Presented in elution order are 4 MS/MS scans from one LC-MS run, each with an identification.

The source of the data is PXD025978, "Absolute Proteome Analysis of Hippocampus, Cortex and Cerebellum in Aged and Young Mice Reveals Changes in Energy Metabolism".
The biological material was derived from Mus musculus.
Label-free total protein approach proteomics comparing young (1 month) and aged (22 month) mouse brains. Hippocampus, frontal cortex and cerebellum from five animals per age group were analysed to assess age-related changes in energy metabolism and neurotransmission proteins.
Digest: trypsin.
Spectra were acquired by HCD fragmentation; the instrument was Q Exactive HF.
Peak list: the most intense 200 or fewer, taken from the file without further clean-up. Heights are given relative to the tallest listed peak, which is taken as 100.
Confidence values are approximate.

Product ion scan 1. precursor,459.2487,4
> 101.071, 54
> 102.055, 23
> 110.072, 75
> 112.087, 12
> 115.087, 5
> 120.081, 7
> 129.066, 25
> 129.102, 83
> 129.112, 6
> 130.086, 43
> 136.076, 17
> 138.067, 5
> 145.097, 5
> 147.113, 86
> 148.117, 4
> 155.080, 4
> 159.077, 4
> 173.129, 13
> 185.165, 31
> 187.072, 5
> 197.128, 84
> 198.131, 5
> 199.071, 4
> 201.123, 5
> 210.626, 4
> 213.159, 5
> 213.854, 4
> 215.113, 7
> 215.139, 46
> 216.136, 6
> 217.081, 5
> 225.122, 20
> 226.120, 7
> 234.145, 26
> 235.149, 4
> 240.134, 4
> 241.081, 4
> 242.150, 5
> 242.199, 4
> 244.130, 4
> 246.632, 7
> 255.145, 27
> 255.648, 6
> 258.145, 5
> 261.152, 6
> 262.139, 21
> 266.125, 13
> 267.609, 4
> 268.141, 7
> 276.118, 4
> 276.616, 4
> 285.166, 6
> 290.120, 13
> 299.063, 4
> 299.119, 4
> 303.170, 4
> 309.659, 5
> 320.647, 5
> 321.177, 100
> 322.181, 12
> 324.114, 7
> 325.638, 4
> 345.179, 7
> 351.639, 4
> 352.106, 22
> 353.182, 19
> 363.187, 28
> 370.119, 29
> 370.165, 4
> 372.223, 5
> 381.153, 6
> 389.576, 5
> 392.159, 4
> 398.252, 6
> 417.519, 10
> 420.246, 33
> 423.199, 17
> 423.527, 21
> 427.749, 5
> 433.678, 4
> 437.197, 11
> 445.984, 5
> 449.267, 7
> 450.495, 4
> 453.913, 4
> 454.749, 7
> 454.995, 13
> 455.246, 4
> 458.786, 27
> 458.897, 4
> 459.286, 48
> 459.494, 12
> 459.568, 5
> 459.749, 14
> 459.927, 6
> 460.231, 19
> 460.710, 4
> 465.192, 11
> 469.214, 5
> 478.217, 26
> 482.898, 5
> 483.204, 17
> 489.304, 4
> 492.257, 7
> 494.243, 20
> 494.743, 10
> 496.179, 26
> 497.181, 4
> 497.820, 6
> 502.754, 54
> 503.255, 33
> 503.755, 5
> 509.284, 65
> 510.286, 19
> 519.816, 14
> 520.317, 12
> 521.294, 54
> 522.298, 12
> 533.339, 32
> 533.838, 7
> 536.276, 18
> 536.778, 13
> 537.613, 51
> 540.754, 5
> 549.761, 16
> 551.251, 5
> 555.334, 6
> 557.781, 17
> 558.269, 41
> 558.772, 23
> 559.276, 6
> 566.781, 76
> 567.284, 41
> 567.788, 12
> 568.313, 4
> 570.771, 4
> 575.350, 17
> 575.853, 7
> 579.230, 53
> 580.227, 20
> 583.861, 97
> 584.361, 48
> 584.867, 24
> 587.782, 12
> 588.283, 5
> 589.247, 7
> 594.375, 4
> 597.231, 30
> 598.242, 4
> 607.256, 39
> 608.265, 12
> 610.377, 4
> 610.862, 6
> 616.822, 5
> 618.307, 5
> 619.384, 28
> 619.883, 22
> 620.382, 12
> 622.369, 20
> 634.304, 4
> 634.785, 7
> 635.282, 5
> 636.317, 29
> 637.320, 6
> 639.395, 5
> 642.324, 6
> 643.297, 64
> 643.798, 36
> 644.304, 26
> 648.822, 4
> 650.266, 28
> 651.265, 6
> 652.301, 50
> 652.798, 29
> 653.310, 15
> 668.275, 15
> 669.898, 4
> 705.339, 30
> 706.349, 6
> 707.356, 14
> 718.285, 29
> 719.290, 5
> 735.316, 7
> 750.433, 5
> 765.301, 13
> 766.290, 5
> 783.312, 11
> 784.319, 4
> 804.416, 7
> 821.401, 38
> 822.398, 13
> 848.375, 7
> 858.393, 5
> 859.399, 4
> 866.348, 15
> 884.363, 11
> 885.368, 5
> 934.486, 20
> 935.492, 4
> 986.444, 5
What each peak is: 101.07 -> immonium Q, 110.07 -> immonium H, 112.09 -> immonium R-NH3, 129.10 -> y1-H2O, 129.11 -> immonium R, 130.09 -> y1-NH3, 147.11 -> y1, 148.12 -> y1 13C, 201.12 -> y2-NH3, 226.12 -> internal ATA-H2O, 244.13 -> internal ATA, 266.13 -> b2, 299.12 -> b5++, 345.18 -> internal TATA, 381.15 -> b3, 389.58 -> y10+++, 454.75 -> precursor-H2O++++, 455.00 -> precursor-NH3++++, 455.25 -> precursor-NH3++++ 13C, 489.30 -> y8-NH3++, 496.18 -> b4, 497.18 -> b4 13C, 497.82 -> y8++, 533.34 -> y9++, 533.84 -> y9++ 13C, 575.35 -> y10-NH3++, 575.85 -> y10-NH3++ 13C, 583.86 -> y10++, 584.36 -> y10++ 13C, 584.87 -> y10++ 13C2, 597.23 -> b5, 610.38 -> y11-H2O++, 610.86 -> y11-NH3++, 619.38 -> y11++, 619.88 -> y11++ 13C, 620.38 -> y11++ 13C2, 650.27 -> b6-H2O, 651.27 -> b6-H2O 13C, 668.28 -> b6, 669.90 -> y12++
Best match: HQDDTATATRHLRIAK (99%)
PTMs: none | Calculated mass: 1832.9605 Da | Explained intensity: 26% | Cleavages seen: 8 of 15 | Protein's organism: Mus musculus | Stretches of unproven order: H1-Q2, T9-A15

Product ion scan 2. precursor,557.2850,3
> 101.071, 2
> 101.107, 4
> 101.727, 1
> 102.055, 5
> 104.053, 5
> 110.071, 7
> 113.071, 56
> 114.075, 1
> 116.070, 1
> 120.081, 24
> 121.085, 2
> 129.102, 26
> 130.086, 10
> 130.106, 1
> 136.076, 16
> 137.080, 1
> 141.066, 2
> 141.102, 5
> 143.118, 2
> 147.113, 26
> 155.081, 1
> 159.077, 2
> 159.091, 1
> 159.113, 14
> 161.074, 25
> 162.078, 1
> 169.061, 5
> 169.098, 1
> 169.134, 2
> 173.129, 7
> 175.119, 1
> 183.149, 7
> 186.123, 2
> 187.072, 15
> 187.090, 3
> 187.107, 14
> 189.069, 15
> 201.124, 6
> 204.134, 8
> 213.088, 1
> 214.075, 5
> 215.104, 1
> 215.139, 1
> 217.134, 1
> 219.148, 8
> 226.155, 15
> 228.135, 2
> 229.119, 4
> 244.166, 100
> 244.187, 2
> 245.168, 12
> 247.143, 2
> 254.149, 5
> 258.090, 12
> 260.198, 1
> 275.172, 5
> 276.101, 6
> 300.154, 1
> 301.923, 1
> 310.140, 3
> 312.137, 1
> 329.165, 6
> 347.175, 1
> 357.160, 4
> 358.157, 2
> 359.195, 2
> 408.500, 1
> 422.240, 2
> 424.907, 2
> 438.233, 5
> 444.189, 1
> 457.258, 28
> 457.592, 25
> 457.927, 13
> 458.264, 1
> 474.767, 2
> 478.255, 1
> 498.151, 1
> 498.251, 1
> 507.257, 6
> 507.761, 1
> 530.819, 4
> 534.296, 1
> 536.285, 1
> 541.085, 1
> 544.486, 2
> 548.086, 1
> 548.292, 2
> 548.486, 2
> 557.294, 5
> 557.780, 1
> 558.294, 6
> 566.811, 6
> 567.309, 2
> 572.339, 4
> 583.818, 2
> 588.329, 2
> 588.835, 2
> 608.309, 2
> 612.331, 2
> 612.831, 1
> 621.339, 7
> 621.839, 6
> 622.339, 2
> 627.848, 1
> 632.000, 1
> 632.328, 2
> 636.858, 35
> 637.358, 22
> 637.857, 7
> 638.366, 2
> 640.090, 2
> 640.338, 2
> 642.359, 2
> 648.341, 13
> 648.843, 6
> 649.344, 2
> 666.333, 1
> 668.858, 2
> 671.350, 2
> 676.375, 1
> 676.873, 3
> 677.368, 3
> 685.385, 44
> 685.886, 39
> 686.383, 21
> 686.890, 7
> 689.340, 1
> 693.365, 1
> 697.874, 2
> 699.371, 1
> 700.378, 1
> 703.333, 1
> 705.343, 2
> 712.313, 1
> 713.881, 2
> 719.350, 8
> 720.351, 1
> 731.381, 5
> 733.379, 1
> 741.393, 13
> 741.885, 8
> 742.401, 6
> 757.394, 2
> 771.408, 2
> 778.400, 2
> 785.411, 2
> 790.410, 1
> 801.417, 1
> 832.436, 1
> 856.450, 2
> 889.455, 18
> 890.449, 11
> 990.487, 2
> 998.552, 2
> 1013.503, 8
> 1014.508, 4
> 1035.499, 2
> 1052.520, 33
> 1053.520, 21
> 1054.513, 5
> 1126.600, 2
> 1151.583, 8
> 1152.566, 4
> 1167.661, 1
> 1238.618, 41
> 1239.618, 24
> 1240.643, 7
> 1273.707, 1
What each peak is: 101.07 -> immonium Q, 101.11 -> immonium K, 104.05 -> immonium M, 129.10 -> y1-H2O, 130.09 -> y1-NH3, 130.11 -> y1-H2O 13C, 136.08 -> immonium Y, 137.08 -> immonium Y 13C, 147.11 -> y1, 161.07 -> a2, 162.08 -> a2 13C, 189.07 -> b2, 226.16 -> y2-H2O, 228.14 -> internal GLG, 244.17 -> y2, 245.17 -> y2 13C, 258.09 -> b3-H2O, 276.10 -> b3, 357.16 -> b4-H2O, 359.20 -> y3, 566.81 -> y10++, 567.31 -> y10++ 13C, 648.34 -> y11++, 648.84 -> y11++ 13C, 649.34 -> y11++ 13C2, 697.87 -> y12++, 731.38 -> y6-H2O, 741.39 -> y13++
Best match: GMSVYGLGRQVYDPK (99%)
PTMs: none | Calculated mass: 1668.8294 Da | Explained intensity: 29% | Cleavages seen: 7 of 14 | Protein's organism: Mus musculus | Stretches of unproven order: G1-M2, G6-Y12

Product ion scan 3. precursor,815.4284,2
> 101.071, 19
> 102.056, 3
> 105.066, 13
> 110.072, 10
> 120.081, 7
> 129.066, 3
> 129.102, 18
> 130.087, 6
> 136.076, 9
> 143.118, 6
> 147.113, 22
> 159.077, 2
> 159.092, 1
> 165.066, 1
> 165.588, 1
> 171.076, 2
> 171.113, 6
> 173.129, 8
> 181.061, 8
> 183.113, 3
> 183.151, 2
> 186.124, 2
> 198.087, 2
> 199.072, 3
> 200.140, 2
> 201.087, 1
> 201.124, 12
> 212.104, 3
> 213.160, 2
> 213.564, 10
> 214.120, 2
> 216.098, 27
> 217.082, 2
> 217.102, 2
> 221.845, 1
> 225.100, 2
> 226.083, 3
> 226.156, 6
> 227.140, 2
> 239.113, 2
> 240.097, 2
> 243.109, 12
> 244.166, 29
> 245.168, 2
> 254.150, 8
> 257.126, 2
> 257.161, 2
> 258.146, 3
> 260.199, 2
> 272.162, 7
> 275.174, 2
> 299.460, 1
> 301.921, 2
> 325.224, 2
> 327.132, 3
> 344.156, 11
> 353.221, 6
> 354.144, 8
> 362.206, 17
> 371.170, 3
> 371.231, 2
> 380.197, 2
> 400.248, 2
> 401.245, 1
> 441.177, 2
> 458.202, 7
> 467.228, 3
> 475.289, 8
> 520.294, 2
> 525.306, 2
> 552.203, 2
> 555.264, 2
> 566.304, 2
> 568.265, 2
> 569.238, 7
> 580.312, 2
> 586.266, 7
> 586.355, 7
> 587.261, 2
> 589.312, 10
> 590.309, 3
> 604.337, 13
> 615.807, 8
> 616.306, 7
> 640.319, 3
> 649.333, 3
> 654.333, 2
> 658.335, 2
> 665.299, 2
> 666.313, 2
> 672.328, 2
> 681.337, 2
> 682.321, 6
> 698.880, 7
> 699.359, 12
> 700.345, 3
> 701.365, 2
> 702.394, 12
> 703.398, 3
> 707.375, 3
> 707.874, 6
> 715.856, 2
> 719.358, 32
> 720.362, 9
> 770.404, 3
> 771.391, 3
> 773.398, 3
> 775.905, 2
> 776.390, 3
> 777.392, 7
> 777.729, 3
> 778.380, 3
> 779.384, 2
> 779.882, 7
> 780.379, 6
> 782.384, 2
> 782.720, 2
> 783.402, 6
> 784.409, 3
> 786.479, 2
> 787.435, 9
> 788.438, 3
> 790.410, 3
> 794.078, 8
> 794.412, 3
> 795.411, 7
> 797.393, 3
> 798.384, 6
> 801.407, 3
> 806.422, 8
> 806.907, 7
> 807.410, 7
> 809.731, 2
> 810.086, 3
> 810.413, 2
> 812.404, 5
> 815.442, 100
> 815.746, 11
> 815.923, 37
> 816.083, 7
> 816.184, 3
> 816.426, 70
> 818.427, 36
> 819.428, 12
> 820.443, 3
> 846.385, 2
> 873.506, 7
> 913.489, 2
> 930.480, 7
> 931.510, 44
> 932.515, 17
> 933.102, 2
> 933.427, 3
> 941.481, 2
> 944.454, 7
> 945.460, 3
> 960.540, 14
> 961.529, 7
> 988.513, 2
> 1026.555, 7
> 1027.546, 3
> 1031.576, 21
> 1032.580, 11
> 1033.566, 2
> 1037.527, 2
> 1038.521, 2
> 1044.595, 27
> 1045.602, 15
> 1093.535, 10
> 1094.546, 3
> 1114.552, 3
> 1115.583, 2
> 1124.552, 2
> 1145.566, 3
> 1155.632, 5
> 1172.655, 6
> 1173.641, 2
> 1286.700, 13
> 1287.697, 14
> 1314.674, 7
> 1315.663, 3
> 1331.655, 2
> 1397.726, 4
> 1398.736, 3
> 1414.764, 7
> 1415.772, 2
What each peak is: 101.07 -> immonium Q, 102.06 -> immonium E, 129.10 -> y1-H2O, 130.09 -> y1-NH3, 147.11 -> y1, 173.13 -> internal LS-CO, 183.11 -> internal LS-H2O, 198.09 -> b2-H2O, 199.07 -> b2-NH3, 201.12 -> internal LS, 213.16 -> internal LV, 216.10 -> b2, 217.10 -> b2 13C, 243.11 -> internal QN, 257.13 -> internal QQ, 257.16 -> y2-H2O, 258.15 -> y2-NH3, 275.17 -> y2, 327.13 -> b3-NH3, 344.16 -> b3, 362.21 -> y3, 371.17 -> internal QQN, 441.18 -> b4-NH3, 458.20 -> b4, 475.29 -> y4, 569.24 -> b5-NH3, 586.27 -> b5, 604.34 -> y5, 681.34 -> b6-H2O, 682.32 -> b6-NH3, 698.88 -> y12-H2O++, 699.36 -> y12-NH3++, 707.87 -> y12++, 719.36 -> y6, 720.36 -> y6 13C, 794.41 -> b7-H2O, 795.41 -> b7-NH3, 801.41 -> y7-NH3, 806.42 -> precursor-H2O++, 806.91 -> precursor-NH3++, 807.41 -> precursor-NH3++ 13C, 818.43 -> y7, 819.43 -> y7 13C, 913.49 -> y8-H2O, 931.51 -> y8, 932.52 -> y8 13C, 1044.60 -> y9, 1045.60 -> y9 13C, 1155.63 -> y10-NH3, 1172.66 -> y10, 1286.70 -> y11, 1287.70 -> y11 13C, 1397.73 -> y12-NH3, 1398.74 -> y12-NH3 13C, 1414.76 -> y12, 1415.77 -> y12 13C
Best match: SQQNQLLVDELSQK (99%)
PTMs: none | Calculated mass: 1628.8370 Da | Explained intensity: 42% | Cleavages seen: 12 of 13 | Protein's organism: Mus musculus | Stretches of unproven order: S1-Q2

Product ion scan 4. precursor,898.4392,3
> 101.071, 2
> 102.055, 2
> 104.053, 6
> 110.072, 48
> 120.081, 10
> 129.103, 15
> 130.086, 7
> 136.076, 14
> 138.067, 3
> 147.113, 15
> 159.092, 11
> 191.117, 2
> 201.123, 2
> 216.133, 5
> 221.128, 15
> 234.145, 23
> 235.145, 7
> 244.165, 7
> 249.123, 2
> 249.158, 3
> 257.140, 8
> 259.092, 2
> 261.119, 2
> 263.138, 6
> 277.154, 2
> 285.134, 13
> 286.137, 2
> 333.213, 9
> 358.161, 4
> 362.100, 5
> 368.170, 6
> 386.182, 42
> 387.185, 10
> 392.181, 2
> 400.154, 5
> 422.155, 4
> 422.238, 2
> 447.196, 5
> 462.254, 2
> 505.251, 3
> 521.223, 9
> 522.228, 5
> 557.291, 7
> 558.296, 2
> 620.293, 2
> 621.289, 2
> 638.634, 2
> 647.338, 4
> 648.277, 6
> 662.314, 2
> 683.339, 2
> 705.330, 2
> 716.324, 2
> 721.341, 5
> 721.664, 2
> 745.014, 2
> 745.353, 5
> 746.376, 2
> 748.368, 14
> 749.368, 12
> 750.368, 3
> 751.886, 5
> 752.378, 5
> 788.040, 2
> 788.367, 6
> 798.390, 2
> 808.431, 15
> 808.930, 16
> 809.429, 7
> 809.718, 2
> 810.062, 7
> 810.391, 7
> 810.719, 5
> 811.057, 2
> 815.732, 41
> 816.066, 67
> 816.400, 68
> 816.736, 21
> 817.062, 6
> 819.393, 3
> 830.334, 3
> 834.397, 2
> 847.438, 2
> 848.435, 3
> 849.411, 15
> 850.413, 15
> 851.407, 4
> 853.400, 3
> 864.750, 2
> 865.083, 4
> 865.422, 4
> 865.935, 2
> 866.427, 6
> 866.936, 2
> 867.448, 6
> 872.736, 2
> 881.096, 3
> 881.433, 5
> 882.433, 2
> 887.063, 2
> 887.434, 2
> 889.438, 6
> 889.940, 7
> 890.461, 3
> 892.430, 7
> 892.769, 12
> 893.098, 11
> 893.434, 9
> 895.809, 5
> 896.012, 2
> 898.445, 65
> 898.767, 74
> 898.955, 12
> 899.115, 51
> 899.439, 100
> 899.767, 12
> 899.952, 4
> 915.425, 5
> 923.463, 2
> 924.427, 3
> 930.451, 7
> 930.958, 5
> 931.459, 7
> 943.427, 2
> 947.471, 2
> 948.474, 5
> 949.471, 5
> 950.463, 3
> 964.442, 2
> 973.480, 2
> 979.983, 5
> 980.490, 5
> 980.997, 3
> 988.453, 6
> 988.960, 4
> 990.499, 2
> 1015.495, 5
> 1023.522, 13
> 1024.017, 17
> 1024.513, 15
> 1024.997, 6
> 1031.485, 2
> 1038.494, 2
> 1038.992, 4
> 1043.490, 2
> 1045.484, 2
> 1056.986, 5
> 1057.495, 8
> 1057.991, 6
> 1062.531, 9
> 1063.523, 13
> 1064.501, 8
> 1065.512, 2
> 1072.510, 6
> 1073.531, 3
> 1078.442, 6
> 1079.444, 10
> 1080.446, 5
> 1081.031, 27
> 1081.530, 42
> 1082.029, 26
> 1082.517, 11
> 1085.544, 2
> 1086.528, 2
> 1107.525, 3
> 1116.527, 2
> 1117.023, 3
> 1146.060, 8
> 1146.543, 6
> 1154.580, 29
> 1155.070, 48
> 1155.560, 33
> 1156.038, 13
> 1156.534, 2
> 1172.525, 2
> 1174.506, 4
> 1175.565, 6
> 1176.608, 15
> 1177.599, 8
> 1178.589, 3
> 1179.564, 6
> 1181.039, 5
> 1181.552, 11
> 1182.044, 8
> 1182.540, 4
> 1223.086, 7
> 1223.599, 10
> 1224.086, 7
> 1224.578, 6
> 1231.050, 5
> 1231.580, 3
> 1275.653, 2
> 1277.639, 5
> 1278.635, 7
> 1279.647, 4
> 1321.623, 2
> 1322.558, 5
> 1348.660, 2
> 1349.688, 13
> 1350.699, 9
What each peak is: 101.07 -> immonium Q, 102.06 -> immonium E, 110.07 -> immonium H, 120.08 -> immonium F, 129.10 -> y1-H2O, 130.09 -> y1-NH3, 147.11 -> y1, 216.13 -> y2-H2O, 221.13 -> a2, 234.15 -> y2, 249.12 -> b2, 333.21 -> y3, 358.16 -> internal EDI, 368.17 -> b3-H2O, 386.18 -> b3, 387.19 -> internal AEVS, 462.25 -> y4, 647.34 -> y6, 648.28 -> b5, 751.89 -> y13++, 808.43 -> y14++, 808.93 -> y14++ 13C, 809.43 -> y14++ 13C2, 815.73 -> y21+++, 816.07 -> y21+++ 13C, 816.40 -> y21+++ 13C2, 816.74 -> y21+++ 13C3, 847.44 -> y8, 864.75 -> y22+++, 865.08 -> y22+++ 13C, 865.42 -> y22+++ 13C2, 865.94 -> y15++, 892.43 -> precursor-H2O+++, 892.77 -> precursor-H2O+++ 13C, 893.10 -> precursor-H2O+++ 13C2, 893.43 -> precursor-H2O+++ 13C3, 915.43 -> b15-NH3++, 930.45 -> y16++, 930.96 -> y16++ 13C, 931.46 -> y16++ 13C2, 979.98 -> y17++, 980.49 -> y17++ 13C, 981.00 -> y17++ 13C2, 1023.52 -> y18++, 1024.02 -> y18++ 13C, 1024.51 -> y18++ 13C2, 1072.51 -> b18-NH3++, 1078.44 -> b9, 1081.03 -> y19++, 1081.53 -> y19++ 13C, 1082.03 -> y19++ 13C2, 1107.53 -> b19-H2O++, 1116.53 -> b19++, 1117.02 -> b19++ 13C, 1146.06 -> y20-NH3++, 1154.58 -> y20++, 1172.53 -> b20-NH3++, 1181.04 -> b20++, 1223.09 -> y21++, 1348.66 -> y12-NH3
Best match: TFHFDSVEDIHSRFQSLNAEVSK (99%)
PTMs: none | Calculated mass: 2692.2881 Da | Explained intensity: 42% | Cleavages seen: 16 of 22 | Protein's organism: Mus musculus | Stretches of unproven order: H11-Q15, S16-L17, N18-A19